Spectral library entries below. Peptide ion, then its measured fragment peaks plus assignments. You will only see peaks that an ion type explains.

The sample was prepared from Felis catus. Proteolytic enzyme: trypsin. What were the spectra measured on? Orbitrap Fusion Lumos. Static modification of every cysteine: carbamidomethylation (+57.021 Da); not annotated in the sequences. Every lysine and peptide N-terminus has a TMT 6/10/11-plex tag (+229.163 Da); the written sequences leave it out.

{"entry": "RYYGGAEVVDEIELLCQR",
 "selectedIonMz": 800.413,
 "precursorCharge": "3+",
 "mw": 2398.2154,
 "mz_values": [102.055,136.075,175.118,230.170,243.133,245.076,286.151,446.182,449.242,463.207,487.203,513.764,563.297,576.291,604.313,612.832,670.345,689.376,695.369,734.866,752.393,791.408,809.413,818.418,826.438,855.930,869.485,880.447,897.480,931.501,998.523,1009.493,1026.518,1042.530,1060.543,1097.594,1108.557,1125.585,1175.569,1274.638,1339.672,1468.718],
 "intensity_values": [55,84,171,296,49,96,43,94,115,200,51,1000,440,179,91,168,839,342,45,498,41,76,102,555,44,169,55,95,110,297,121,177,520,84,246,107,49,153,601,265,75,70],
 "assignment": ["imm. E","imm. Y","y1","tag ion","int. EI","int. DE","y2-NH3","y3-NH3","b6++","y3","int. DEIE","b7++","b8++","y4","b9-NH3++","b9++","b10++","y5","b3-NH3","b11++","b4-NH3","b12++","b5-NH3","y6","b5","b13++","a6","b6-NH3","b6","y7","a7","b7-NH3","b7","y8-H2O","y8","a8","b8-NH3","b8","y9","y10","b10","b11"]}
Confidence: 0.99

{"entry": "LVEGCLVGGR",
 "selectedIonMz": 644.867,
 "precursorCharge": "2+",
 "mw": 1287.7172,
 "mz_values": [112.086,133.043,158.092,175.118,215.113,230.169,272.134,289.161,315.258,331.143,343.253,347.101,371.203,388.230,414.325,442.321,501.313,543.370,571.363,628.385,635.859,718.364,760.419,788.414,847.405,873.501,901.497,946.473,972.566,1000.565,1057.578],
 "intensity_values": [54,46,167,270,74,1000,188,126,372,76,682,33,76,46,55,327,50,84,321,264,124,586,134,677,451,102,528,849,54,236,77],
 "assignment": ["imm. R-NH3","imm. C(cam)","y1-NH3","y1","y2-NH3","tag ion","y3-NH3","y3","a1","int. GCL","b1","int. EGC","y4-NH3","y4","a2","b2","y5","a3","b3","b4","parent-H2O++","y7","a5","b5","y8","a6","b6","y9","a7","b7","b8"]}
Confidence: 0.99

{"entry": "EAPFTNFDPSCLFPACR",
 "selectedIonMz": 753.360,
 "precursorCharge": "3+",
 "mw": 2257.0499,
 "mz_values": [102.055,120.080,133.042,175.118,230.169,327.112,329.126,331.217,345.122,359.212,402.253,430.249,503.238,527.301,646.375,650.306,674.368,747.420,757.407,763.389,775.415,861.465,889.457,923.419,1010.449,1036.528,1107.502,1134.526,1151.551,1222.525],
 "intensity_values": [79,752,160,295,345,106,75,83,77,221,110,715,827,354,192,455,483,95,123,274,224,107,354,278,304,170,1000,113,506,80],
 "assignment": ["imm. E","imm. F","imm. C(cam)","y1","tag ion","int. PSC-H2O","int. PAC","a1","int. PSC","b1","a2","b2","y4","b3","a4","y5","b4","a5","b5-H2O","y6","b5","a6","b6","y7","y8","b7","y9","b8-NH3","b8","y10"]}
Confidence: 0.99

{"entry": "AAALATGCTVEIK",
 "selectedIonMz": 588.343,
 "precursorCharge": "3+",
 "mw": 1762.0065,
 "mz_values": [133.042,230.169,359.250,372.243,376.275,443.281,489.359,556.364,600.389,618.401,627.402,717.469,728.448,767.458,785.469,818.515,945.504,978.552,1028.535,1046.553],
 "intensity_values": [25,271,16,21,1000,89,188,156,46,251,174,105,62,29,73,40,18,15,40,16],
 "assignment": ["imm. C(cam)","tag ion","y1-NH3","b2","y1","b3","y2","b4","y3-H2O","y3","b5","y4","b6","b7-H2O","b7","y5","b8","y6","b9-H2O","b9"]}
Confidence: 0.99

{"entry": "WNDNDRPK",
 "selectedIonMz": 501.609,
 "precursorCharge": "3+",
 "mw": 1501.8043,
 "mz_values": [112.086,159.091,230.077,230.170,237.167,254.160,306.705,315.218,364.218,372.731,376.275,386.177,388.254,416.249,421.240,429.753,473.328,478.753,487.266,495.604,495.932,507.235,515.748,530.291,535.774,544.287,564.274,612.402,629.428,645.318,727.428,742.334,759.360,841.473,856.373,857.360,874.386,973.524,1013.459,1070.537,1087.565],
 "intensity_values": [37,19,30,449,147,32,68,517,19,38,242,25,61,138,104,809,1000,17,42,62,175,18,250,150,44,143,27,68,40,716,42,19,101,17,33,58,384,16,40,32,58],
 "assignment": ["imm. R-NH3","imm. W","int. ND","tag ion","y2++","int. RP","y3-NH3++","y3++","y4-NH3++","y4++","y1","int. NDR","a1","b1","y5-NH3++","y5++","y2","y6-NH3++","y6++","parent-H2O+++","parent-NH3+++","b6-NH3++","b6++","b2","y7-NH3++","y7++","b7++","y3-NH3","y3","b3","y4-NH3","b4-NH3","b4","y5-NH3","b5-H2O","b5-NH3","b5","y6","b6-NH3","y7-NH3","y7"]}
Confidence: 0.99

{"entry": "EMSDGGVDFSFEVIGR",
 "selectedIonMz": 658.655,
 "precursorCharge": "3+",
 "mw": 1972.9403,
 "mz_values": [102.055,104.052,112.086,120.080,157.096,158.092,175.118,207.112,215.112,230.169,232.140,235.107,277.117,345.224,350.134,359.211,376.184,444.292,490.253,555.323,573.335,577.288,692.309,720.402,749.328,778.358,788.349,806.353,807.434,877.431,905.421,954.501,1020.448,1069.528],
 "intensity_values": [31,48,47,876,62,49,192,144,79,364,167,241,63,143,69,156,69,306,132,85,276,67,303,417,107,104,67,1000,620,92,138,256,583,285],
 "assignment": ["imm. E","imm. M","imm. R-NH3","imm. F","int. GV","y1-NH3","y1","int. FS-CO","y2-NH3","tag ion","y2","int. FS","int. FE","y3","int. DFS","b1","int. FEV","y4","b2","y5-H2O","y5","b3","b4","y6","b5","a6","b6-H2O","b6","y7","a7","b7","y8","b8","y9"]}
Confidence: 0.99